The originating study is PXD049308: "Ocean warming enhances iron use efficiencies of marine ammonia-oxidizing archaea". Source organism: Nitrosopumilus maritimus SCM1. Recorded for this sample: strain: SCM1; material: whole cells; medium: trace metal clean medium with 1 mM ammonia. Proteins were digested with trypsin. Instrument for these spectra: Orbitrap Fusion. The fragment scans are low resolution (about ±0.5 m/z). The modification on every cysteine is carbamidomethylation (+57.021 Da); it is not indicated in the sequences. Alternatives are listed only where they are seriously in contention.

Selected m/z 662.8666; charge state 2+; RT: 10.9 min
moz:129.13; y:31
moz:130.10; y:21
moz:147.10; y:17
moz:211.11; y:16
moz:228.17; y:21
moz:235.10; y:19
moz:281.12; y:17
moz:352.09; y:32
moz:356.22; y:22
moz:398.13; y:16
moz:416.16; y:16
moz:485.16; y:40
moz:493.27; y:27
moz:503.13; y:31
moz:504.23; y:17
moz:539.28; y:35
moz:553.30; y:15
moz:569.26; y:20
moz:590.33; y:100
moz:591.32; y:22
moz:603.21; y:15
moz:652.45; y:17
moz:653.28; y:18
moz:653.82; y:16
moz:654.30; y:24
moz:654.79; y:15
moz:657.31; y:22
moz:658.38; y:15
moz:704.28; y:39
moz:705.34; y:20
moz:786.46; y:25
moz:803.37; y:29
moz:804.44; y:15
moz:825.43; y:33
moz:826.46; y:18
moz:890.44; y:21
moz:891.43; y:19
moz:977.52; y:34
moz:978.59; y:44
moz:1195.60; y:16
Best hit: ARPVDPVSLNEK (good, 90%)
Formula: C57H97N17O19 | Calculated monoisotopic mass: 1323.7147 Da | Error: +3.0 ppm | Backbone bonds with an ion: 5 of 11 | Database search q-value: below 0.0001 | Taxon: Nitrosopumilus maritimus | Measured neutral mass: 1323.719 Da
Annotation: y_1-H2O at 129.13; y_1 at 147.10; b_2-NH3 at 211.11; b_2 at 228.17; y_4 at 503.13; b_5 at 539.28; y_5 at 590.33; y_5 iso1 at 591.32; prec-H2O^2 at 653.82; y_7 at 786.46